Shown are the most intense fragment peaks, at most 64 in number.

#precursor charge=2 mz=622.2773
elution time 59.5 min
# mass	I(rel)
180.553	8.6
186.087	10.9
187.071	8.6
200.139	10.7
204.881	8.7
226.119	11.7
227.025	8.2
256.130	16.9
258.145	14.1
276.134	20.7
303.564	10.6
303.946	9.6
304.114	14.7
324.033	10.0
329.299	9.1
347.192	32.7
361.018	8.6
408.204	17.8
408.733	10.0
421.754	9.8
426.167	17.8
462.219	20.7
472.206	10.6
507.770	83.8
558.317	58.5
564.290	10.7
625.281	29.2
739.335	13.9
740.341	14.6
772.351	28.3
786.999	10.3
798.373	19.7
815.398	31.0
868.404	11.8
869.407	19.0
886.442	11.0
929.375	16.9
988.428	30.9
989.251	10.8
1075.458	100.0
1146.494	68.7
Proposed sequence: PASSEFYDAEK (very high)
PTMs: none | Mass error: -0.3 ppm | Backbone bonds with an ion: 7 of 10 | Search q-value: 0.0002 | Source protein: Enolase 2 (eno2, Q8KG25) | Protein positions: 252-262 | Termini: one end was not made by the enzyme
Assignments:
ion	m/z
y9	1075.458
y10	1146.494
y3	347.192
y8	988.428
y5	625.281
y6	772.351
y4	462.219
FYD internal	426.167
b3	256.130
SSE internal	304.114
y2-H2O	258.145
b5	472.206
DA internal	187.071

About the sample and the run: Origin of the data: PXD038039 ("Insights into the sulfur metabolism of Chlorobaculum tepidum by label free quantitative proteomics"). organism=Chlorobaculum tepidum TLS. Recorded for this sample: material: whole cell lysate; time: 40 hours post incubation. The digest was prepared with trypsin. Frag. method: HCD.